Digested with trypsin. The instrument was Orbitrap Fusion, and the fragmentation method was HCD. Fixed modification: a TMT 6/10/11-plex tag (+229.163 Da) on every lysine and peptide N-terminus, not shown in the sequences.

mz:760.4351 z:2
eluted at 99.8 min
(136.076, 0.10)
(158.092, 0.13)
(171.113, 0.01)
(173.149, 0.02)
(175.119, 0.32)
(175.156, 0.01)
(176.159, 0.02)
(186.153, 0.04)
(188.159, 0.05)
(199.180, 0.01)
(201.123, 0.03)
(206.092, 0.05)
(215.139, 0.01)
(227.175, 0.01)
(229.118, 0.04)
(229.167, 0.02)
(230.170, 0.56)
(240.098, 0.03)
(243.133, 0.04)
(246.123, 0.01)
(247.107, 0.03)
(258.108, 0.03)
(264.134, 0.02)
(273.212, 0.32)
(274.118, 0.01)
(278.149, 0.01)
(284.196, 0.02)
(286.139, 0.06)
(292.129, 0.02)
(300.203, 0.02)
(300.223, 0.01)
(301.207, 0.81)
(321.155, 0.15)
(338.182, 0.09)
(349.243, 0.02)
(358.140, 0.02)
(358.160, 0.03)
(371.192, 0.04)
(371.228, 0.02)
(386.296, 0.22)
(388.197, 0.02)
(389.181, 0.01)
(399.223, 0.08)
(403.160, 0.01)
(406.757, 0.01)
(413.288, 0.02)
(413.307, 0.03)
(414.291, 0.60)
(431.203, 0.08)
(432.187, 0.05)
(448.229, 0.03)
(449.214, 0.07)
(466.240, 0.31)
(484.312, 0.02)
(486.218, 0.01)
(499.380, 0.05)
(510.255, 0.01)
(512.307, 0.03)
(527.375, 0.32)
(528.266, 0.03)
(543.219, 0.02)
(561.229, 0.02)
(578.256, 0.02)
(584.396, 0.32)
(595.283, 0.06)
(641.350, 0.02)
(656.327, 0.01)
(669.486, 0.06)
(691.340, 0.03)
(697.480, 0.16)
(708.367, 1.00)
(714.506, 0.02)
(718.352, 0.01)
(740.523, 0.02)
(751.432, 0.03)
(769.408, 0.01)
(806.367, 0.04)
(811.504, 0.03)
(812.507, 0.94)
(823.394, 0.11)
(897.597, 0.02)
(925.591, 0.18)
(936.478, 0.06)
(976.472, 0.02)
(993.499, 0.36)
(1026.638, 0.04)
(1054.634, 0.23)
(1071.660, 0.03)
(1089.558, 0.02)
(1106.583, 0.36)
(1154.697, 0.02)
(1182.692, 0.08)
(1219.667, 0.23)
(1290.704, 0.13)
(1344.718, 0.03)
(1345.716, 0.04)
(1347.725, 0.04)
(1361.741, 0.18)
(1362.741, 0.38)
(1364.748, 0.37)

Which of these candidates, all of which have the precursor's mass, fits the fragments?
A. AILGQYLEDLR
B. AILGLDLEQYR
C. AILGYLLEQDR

B. Matches among the b and y ions: 9 for A, 19 for B and 9 for C.

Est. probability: 99%
Matched peaks: 136.076 immonium Y | 158.092 y1-NH3 | 171.113 internal LG | 175.119 y1 | 199.180 internal IL-CO | 201.123 internal LD-CO | 215.139 internal LE-CO | 227.175 internal IL | 229.118 internal LD | 230.170 whole tag | 240.098 internal EQ-H2O | 243.133 internal LE | 258.108 internal EQ | 264.134 internal QY-CO | 273.212 a1 | 284.196 internal ILG | 286.139 internal GLD | 292.129 internal QY | 301.207 b1 | 321.155 y2-NH3 | 338.182 y2 | 358.160 internal DLE | 371.192 internal LEQ | 386.296 a2 | 399.223 internal LGLD | 414.291 b2 | 448.229 y3-H2O | 449.214 y3-NH3 | 466.240 y3 | 486.218 internal DLEQ | 499.380 a3 | 527.375 b3 | 578.256 y4-NH3 | 584.396 b4 | 595.283 y4 | 669.486 a5 | 691.340 y5-NH3 | 697.480 b5 | 708.367 y5 | 751.432 precursor-H2O++ | 806.367 y6-NH3 | 812.507 b6 | 823.394 y6 | 897.597 a7 | 925.591 b7 | 936.478 y7 | 976.472 y8-NH3 | 993.499 y8 | 1026.638 a8 | 1054.634 b8 | 1089.558 y9-NH3 | 1106.583 y9 | 1154.697 a9 | 1182.692 b9 | 1219.667 y10